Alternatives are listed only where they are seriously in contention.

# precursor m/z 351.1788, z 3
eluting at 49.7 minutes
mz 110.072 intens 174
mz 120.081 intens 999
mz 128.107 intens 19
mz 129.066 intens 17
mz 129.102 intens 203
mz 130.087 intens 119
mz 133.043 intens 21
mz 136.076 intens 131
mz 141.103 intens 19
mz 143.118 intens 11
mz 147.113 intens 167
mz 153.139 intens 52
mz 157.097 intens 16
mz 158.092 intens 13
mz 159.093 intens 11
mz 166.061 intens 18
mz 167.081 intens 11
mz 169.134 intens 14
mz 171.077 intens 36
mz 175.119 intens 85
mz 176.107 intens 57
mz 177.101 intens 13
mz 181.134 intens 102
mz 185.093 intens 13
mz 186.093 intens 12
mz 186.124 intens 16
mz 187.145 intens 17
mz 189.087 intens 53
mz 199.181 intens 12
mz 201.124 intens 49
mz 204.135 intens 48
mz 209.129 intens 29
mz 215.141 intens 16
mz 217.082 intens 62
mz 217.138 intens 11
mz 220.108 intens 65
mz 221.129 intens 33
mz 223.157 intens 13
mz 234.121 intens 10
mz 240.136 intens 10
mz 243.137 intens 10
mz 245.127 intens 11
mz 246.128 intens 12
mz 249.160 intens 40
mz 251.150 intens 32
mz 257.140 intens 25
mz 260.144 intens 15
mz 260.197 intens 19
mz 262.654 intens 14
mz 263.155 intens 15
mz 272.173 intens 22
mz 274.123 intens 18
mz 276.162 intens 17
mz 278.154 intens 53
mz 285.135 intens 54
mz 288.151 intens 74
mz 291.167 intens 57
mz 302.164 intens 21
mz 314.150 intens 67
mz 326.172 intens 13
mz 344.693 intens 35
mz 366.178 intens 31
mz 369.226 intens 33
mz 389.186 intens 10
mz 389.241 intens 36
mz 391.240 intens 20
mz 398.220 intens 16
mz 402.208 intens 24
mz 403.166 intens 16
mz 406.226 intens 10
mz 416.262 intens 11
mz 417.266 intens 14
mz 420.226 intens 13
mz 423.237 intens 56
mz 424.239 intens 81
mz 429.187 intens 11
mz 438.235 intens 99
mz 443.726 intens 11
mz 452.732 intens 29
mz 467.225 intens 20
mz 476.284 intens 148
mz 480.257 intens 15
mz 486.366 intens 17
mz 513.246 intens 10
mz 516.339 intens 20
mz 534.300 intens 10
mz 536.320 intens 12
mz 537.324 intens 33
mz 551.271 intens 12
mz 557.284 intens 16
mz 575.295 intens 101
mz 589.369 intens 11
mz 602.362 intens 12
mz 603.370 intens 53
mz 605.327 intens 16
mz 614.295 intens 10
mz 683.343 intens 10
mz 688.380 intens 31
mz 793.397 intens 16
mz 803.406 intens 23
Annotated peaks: y1 +K at 147.113, y2 +G at 204.135, y3 +S at 291.167, y4 +F at 438.235, y5 +H at 575.295, y5^2 at 288.151, y6 +I at 688.380, y6^2 at 344.693, y7 +D at 803.406, y7^2 at 402.208, y8^2 +T at 452.732, b5 at 614.295, y1-18 at 129.102, y1-17 at 130.087, y2-18 at 186.124, y4-18 at 420.226, y5-18 at 557.284, y8-18^2 at 443.726, a2 at 221.129, internal-TD-28 at 189.087, internal-TD at 217.082, internal-IH-28 at 223.157, internal-IH at 251.150, internal-HF-28 at 257.140, internal-HF at 285.135, internal-DIH at 366.178, internal-IHF at 398.220, internal-HFSG at 429.187, internal-TDIH at 467.225, internal-DIHF at 513.246, immonium H at 110.072, immonium F at 120.081
ID: FTDIHFSGK - 99%
Modified residues: none; Chemical formula: C49H70N12O14; Calculated mass: 1050.5134 Da; Precursor error: +1.1 ppm; Intensity explained: 58%; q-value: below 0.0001; From protein: NADH-ubiquinone oxidoreductase 75 kDa subunit, mitochondrial (A0A8R2AP21); Protein positions: 158-166; Taxon: Bombyx mori

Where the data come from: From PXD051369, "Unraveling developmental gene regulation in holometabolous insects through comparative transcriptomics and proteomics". The analysed material came from Bombyx mori. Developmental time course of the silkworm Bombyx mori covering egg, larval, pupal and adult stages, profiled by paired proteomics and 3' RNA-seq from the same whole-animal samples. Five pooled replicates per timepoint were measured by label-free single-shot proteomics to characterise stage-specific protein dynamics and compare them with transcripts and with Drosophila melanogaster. The sample: material: whole animal; time: pupa, day 3 post-pupation; stage: pupa. Protease used: trypsin. Fragmentation: HCD; instrument: Orbitrap Exploris 480.